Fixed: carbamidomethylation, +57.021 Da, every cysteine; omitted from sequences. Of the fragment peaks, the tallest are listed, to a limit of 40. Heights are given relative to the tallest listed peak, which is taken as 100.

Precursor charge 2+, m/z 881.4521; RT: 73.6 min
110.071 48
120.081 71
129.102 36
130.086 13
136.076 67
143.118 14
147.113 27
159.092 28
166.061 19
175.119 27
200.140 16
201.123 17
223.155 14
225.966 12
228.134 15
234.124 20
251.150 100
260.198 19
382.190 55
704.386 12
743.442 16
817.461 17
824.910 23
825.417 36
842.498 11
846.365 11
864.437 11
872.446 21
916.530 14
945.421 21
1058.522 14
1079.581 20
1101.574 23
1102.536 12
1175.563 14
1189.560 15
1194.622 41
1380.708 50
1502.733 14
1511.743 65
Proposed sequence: LHMWDYVLSDIEIK
Match confidence: 99%
Other contenders: -
PTMs: none; Backbone bonds with an ion: 10 of 13; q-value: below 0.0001; Observed mass: 1760.890 Da; Stretches of unproven order: S9-E12
Assigned peaks: 251.150: b2; 136.076: immonium Y; 1511.743: y12; 382.190: b3; 1380.708: y11; 110.071: immonium H; 1194.622: y10; 129.102: y1-H2O; 825.417: y13²⁺ M+1; 159.092: immonium W; 147.113: y1; 824.910: y13²⁺; 872.446: parent-H2O²⁺; 945.421: b7; 1079.581: y9; 260.198: y2; 201.123: internal LS; 817.461: y7; 1058.522: b8; 223.155: a2; 916.530: y8; 130.086: y1-NH3; 704.386: y6; 846.365: b6

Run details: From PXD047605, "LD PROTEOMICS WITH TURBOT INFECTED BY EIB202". The sample was prepared from Scophthalmus maximus. Recorded for this sample: material: liver lipid droplets; time: 48 hours post-injection; treatment: PBS injection (control). Proteolysis: trypsin. Instrument = Q Exactive HF; fragmentation = HCD.